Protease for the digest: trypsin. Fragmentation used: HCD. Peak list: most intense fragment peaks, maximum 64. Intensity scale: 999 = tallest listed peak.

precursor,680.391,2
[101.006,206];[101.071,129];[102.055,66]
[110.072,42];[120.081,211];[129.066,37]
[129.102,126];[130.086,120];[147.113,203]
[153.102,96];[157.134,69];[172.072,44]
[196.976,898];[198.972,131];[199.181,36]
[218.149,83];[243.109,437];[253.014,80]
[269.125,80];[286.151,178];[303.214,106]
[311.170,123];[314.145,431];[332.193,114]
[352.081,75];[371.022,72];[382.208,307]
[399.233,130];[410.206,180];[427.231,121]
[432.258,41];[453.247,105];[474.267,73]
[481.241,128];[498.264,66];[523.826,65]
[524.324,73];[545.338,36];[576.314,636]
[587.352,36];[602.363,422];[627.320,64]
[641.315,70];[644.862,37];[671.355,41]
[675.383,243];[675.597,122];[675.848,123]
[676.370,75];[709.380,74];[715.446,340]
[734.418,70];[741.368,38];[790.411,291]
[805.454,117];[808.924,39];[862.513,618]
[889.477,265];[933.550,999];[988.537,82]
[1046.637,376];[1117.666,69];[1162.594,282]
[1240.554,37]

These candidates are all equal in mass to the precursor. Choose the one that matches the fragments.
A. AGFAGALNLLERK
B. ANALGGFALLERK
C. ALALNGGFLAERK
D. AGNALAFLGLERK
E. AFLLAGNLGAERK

Candidate D, AGNALAFLGLERK. Match counts for b and y ions: 6 for A, 7 for B, 4 for C, 17 for D and 5 for E.

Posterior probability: 99%
Fragment assignments: 147.11 [y1 +K] | 303.21 [y2 +R] | 432.26 [y3 +E] | 545.34 [y4 +L] | 602.36 [y5 +G] | 715.45 [y6 +L] | 862.51 [y7 +F] | 933.55 [y8 +A] | 1046.64 [y9 +L] | 523.83 [y9++] | 1117.67 [y10 +A] | 644.86 [y12++ +GN] | 129.07 [b2 +AG] | 243.11 [b3 +N] | 314.15 [b4 +A] | 427.23 [b5 +L] | 498.26 [b6 +A] | 129.10 [y1-H2O] | 130.09 [y1-NH3] | 410.21 [b5-NH3] | 481.24 [b6-NH3] | 627.32 [b7-H2O] | 101.07 [a2] | 286.15 [a4] | 399.23 [a5] | 172.07 [int. GN] | 102.06 [immonium E] | 120.08 [immonium F] | 524.32 [y9++ iso1]